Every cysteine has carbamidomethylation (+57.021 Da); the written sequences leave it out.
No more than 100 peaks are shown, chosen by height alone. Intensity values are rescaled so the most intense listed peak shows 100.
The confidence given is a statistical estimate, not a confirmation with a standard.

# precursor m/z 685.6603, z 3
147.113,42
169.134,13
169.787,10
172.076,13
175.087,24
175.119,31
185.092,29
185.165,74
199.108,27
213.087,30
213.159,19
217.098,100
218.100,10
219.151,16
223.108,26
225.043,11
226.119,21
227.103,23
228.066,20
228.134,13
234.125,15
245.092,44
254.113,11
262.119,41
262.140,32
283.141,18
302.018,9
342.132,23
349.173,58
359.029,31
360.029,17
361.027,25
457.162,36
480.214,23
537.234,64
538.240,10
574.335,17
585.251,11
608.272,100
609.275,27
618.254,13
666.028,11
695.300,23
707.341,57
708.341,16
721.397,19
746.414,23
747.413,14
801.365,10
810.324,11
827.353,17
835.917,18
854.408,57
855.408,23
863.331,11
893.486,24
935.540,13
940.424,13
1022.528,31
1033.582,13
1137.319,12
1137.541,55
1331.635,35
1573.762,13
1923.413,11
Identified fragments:
m/z 147.113: y1
m/z 262.140: y2
m/z 349.173: y3
m/z 175.087: y3^2
m/z 480.214: y4
m/z 537.234: y5
m/z 608.272: y6
m/z 707.341: y7
m/z 854.408: y8
m/z 262.119: b2
m/z 245.092: b2-17
m/z 234.125: a2
m/z 228.134: int VAG
m/z 342.132: int PDE
m/z 585.251: int PDEDK
m/z 538.240: y5 13C
m/z 609.275: y6 13C
m/z 708.341: y7 13C
m/z 855.408: y8 13C
Potential peptides:
#1 FNPDEDKQNLFVAGMSDK, probability 0.99
Molecular formula: C89H135N23O31S
Bonds covered: 9 of 17
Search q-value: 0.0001
Neutral mass: 2053.959 Da
Order taken from the database: F1-N2, P3-L10

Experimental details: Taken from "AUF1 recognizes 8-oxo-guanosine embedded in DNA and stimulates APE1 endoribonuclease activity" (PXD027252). Material from Homo sapiens was analysed. The digest was prepared with trypsin. Instrument: Q Exactive, HCD.